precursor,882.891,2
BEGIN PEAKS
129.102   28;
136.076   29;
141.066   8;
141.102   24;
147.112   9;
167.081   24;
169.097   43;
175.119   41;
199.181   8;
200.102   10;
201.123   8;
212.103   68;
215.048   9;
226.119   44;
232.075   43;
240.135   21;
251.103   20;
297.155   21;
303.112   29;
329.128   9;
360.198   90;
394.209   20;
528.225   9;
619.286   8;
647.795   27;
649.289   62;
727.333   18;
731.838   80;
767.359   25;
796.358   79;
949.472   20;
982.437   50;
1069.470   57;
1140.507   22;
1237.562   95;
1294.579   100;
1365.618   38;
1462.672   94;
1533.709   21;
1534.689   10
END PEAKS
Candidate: AC[Carbamidomethyl]APAGPASWFSSDGQR (very strong)
Modified residues: carbamidomethylation on C2
Chemical formula: C75H109N23O25S
Share of listed intensity explained: 81%
Bond coverage: 12 of 16
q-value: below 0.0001
Source protein: RUN domain-containing protein 3A (Rundc3a, O08576)
Protein positions: 75-91
Stretches of unproven order: A1-C2, S12-D14, G15-Q16
Peaks accounted for: 175.119 (y1 +R) | 360.198 (y3 +GQ) | 649.289 (y6 +SSD) | 796.358 (y7 +F) | 982.437 (y8 +W) | 1069.470 (y9 +S) | 1140.507 (y10 +A) | 1237.562 (y11 +P) | 619.286 (y11^2) | 1294.579 (y12 +G) | 647.795 (y12^2) | 1365.618 (y13 +A) | 1462.672 (y14 +P) | 731.838 (y14^2) | 1533.709 (y15 +A) | 767.359 (y15^2) | 232.075 (b2 +AC[Carbamidomethyl]) | 303.112 (b3 +A) | 528.225 (b6 +PAG) | 141.102 (internal AP-CO) | 169.097 (internal AP) | 226.119 (internal PAG) | 240.135 (internal APA) | 297.155 (internal APAG) | 329.128 (internal C[Carbamidomethyl]AP) | 394.209 (internal PAGPA)

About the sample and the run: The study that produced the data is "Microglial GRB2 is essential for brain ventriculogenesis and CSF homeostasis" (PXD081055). Sample organism: Mus musculus. The sample: material: whole brain; genotype: microglia-specific Grb2 knockout (Cx3cr1-Cre Grb2 fl/fl); health: hydrocephalus. Cleavage enzyme: trypsin. The spectra come from Q Exactive Plus, and fragmentation was by HCD.